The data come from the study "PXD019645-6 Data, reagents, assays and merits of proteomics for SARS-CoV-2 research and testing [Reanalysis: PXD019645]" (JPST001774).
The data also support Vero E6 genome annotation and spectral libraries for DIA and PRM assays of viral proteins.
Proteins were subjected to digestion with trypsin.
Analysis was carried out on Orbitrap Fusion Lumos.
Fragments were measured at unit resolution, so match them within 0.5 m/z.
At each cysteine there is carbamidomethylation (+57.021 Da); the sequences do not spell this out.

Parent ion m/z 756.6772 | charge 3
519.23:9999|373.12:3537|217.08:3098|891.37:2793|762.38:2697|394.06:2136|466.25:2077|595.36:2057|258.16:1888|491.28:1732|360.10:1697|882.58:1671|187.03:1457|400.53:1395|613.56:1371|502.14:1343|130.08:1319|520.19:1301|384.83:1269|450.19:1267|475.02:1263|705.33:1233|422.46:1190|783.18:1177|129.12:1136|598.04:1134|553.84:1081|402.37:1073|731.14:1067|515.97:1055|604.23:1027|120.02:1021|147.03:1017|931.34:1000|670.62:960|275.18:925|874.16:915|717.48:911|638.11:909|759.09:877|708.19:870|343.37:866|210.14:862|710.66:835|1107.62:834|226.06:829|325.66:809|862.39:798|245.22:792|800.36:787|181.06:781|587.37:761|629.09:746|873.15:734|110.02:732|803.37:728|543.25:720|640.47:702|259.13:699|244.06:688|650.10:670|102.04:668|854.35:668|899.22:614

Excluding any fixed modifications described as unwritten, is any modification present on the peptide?
Yes. The peptide carries the following: oxidation on M5.

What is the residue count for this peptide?
Residues: 20.

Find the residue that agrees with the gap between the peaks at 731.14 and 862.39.
The distance between the peaks is 131.25, which fits the residue mass of methionine (M), 131.04.

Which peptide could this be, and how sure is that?
QDKPM(+15.99)DMSVLSEEGGEPFQK
Chance of being right: 0.85
Also possible: QDKPMDM(+15.99)SVLSEEGGEPFQK - 0.15

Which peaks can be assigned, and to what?
* 147.03 = y1
* 275.18 = y2
* 519.23 = y4
* 705.33 = y6
* 762.38 = y7
* 891.37 = y8
* 1107.62 = y10
* 244.06 = b2
* 187.03 = b3^2
* 731.14 = b6
* 862.39 = b7
* 129.12 = y1-H2O
* 130.08 = y1-NH3
* 258.16 = y2-NH3
* 226.06 = b2-H2O
* 931.34 = b8-H2O
* 120.02 = F immonium
* 520.19 = y4+i

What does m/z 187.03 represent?
m/z: 187.03 | Ion: b3^2 | Description: the first 3 residues (QDK), charge 2+

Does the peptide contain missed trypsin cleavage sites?
Missed sites: 0.